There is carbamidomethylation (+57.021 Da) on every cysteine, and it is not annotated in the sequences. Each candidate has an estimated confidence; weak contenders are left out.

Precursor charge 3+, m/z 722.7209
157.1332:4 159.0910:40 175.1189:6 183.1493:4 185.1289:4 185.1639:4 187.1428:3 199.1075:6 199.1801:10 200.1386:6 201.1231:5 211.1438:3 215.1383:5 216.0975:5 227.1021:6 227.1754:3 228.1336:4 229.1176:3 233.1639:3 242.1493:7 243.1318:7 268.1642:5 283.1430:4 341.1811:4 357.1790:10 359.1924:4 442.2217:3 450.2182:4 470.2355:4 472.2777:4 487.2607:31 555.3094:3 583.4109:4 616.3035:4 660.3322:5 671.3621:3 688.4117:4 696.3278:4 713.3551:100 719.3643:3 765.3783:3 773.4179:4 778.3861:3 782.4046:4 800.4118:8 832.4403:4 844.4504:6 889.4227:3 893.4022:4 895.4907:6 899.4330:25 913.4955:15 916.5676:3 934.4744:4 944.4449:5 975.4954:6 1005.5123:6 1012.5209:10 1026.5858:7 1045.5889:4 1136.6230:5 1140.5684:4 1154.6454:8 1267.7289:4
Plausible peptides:
1. TGSLIAQELLQIWPEPTNR [0.99]
Modified residues: none | Backbone bonds with an ion: 12 of 18 | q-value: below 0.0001 | Observed mass: 2165.141 Da | Residues the ladder does not order: T1-L4, A6-Q7, P16-N18
Fragment assignments:
ion	m/z
y1	175.1189
y4	487.2607
y5	616.3035
y6	713.3551
y6^2	357.1790
y7	899.4330
y7^2	450.2182
y8	1012.5209
y9	1140.5684
b4	359.1924
b5	472.2777
b7	671.3621
b8	800.4118
b9	913.4955
b10	1026.5858
b11	1154.6454
b12	1267.7289
y4-NH3	470.2355
y6-NH3	696.3278
b4-H2O	341.1811
b8-H2O	782.4046
b9-H2O	895.4907
b11-H2O	1136.6230
IA-CO internal	157.1332
IA internal	185.1289
PT internal	199.1075
LI-CO internal	199.1801
SL internal	201.1231
EL-CO internal	215.1383
TN internal	216.0975
PE internal	227.1021
LI internal	227.1754
LQ internal	242.1493
EL internal	243.1318
immonium W	159.0910

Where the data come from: Sample from Nasonia vitripennis. The enzyme used for digestion was trypsin. Measurements were performed with Q Exactive HF as the instrument.